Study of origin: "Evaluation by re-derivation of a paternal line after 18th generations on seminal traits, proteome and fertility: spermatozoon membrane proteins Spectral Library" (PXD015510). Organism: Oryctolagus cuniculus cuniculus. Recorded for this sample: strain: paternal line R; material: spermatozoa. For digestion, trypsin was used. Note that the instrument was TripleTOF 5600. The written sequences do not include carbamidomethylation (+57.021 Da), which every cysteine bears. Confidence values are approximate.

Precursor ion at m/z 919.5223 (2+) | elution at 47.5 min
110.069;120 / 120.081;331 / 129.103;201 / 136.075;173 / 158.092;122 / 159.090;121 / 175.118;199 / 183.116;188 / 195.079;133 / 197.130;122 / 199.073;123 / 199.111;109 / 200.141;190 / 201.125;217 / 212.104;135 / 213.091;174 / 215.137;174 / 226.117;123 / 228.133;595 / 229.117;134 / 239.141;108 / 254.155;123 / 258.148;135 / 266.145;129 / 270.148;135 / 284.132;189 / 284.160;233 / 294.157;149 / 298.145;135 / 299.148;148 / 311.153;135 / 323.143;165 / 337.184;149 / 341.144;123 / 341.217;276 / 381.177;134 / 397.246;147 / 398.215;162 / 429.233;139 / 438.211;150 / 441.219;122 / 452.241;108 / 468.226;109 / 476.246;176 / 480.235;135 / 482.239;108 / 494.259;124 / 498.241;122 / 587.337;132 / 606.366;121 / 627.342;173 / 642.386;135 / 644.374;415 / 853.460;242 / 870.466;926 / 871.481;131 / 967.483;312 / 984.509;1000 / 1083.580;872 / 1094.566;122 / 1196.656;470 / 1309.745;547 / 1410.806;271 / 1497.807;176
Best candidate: LNLSTLLVNPEGPTLTR
Conf.: 99%
Modifications: none
Molecular formula: C81H140N22O26
Theoretical neutral mass: 1837.0309 Da
Mass error: -0.5 ppm
Share of listed intensity explained: 53%
Cleavages seen: 10 of 16
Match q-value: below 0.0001
Protein match: Fatty acid synthase (FASN, T2FI70)
Protein's organism: Oryctolagus cuniculus
Neutral mass: 1837.030 Da
Annotated peaks: y(1)-NH3 at 158.092 | y(1) at 175.118 | TL-H2O internal at 197.130 | a(2) at 200.141 | NP internal at 212.104 | TL internal at 215.137 | b(2) at 228.133 | NPE internal at 341.144 | b(3) at 341.217 | PEGP internal at 381.177 | y(6)-NH3 at 627.342 | b(6) at 642.386 | y(6) at 644.374 | y(8) at 870.466 | y(9)-NH3 at 967.483 | y(9) at 984.509 | y(10) at 1083.580 | y(11) at 1196.656 | y(12) at 1309.745 | y(13) at 1410.806 | y(14) at 1497.807